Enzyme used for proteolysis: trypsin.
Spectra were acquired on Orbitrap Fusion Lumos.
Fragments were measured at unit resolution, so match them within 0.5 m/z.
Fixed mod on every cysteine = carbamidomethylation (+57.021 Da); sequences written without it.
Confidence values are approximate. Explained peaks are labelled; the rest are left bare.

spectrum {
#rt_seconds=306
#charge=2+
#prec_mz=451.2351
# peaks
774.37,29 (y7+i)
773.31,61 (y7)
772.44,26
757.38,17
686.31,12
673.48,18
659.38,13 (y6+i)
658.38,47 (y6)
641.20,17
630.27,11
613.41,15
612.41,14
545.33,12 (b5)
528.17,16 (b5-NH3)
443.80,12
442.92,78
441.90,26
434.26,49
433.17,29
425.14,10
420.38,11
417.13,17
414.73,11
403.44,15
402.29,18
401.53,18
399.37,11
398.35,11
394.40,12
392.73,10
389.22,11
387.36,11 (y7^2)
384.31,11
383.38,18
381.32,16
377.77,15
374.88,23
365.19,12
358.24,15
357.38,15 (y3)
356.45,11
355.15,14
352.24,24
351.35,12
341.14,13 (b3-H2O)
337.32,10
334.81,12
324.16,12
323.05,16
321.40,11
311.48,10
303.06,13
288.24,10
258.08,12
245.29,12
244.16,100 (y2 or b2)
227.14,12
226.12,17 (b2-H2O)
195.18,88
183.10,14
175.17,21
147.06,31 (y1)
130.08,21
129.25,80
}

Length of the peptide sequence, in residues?
Number of residues: 8.

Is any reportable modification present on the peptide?
No modification to report.

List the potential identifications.
KDDGELPK
Est. probability: 95%

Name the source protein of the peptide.
Roundabout homolog 1 (ROBO1, Q9Y6N7), residues 297 to 304.